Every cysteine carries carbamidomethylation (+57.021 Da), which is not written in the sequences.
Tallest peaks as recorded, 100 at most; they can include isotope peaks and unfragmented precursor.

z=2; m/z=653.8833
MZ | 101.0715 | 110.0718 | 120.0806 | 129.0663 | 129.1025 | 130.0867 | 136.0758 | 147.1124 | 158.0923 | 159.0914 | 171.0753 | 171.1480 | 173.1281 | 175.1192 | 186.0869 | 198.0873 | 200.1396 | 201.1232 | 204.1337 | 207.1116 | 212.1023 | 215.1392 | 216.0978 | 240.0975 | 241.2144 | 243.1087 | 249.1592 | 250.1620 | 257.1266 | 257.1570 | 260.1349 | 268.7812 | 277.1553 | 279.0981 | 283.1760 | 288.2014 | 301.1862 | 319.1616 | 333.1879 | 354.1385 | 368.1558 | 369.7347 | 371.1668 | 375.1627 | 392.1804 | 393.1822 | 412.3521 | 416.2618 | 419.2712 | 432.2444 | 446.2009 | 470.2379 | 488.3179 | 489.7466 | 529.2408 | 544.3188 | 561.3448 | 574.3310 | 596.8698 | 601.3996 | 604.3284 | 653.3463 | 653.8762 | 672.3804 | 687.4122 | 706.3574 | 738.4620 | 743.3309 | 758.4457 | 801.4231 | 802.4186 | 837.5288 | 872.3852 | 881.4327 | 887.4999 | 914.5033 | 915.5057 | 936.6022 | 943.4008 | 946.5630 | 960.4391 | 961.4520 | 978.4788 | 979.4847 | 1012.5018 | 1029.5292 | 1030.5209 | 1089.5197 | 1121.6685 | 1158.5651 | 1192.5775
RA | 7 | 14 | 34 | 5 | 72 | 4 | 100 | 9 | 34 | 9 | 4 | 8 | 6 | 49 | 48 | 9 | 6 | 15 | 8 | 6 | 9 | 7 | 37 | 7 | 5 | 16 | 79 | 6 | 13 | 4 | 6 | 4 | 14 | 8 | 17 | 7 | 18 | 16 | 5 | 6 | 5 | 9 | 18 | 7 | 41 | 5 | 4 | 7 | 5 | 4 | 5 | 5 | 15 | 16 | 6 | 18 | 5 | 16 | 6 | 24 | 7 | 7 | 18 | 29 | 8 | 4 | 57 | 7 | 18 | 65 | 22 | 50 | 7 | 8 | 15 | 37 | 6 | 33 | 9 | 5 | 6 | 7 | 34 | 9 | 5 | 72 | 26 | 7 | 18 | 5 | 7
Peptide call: NAGQVVHLTLVR (high, 99%)
Mods: none
Elemental formula: C57H99N19O16
Precursor mass error: +0.3 ppm
Matched intensity: 32%
Annotated peaks:
| m/z | ion |
|---|---|
| 175.1192 | y1 +R |
| 488.3179 | y4 +TLV |
| 601.3996 | y5 +L |
| 738.4620 | y6 +H |
| 369.7347 | y6(2+) |
| 837.5288 | y7 +V |
| 419.2712 | y7(2+) |
| 936.6022 | y8 +V |
| 1121.6685 | y10 +GQ |
| 561.3448 | y10(2+) |
| 596.8698 | y11(2+) +A |
| 186.0869 | b2 +NA |
| 243.1087 | b3 +G |
| 371.1668 | b4 +Q |
| 470.2379 | b5 +V |
| 706.3574 | b7 +VH |
| 257.1570 | y2-NH3 |
| 354.1385 | b4-NH3 |
| 801.4231 | b8-H2O |
| 158.0923 | a2 |
| 257.1266 | int(AGQ) |
| 101.0715 | immonium Q |
| 110.0718 | immonium H |

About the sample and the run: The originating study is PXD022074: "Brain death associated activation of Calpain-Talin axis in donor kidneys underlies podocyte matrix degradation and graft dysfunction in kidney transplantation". Taxon: Homo sapiens. The sample: run type: fraction series; material: kidney cortex biopsy, pooled; fraction: gel slice 05. The digest was prepared with trypsin. Run on Q Exactive HF.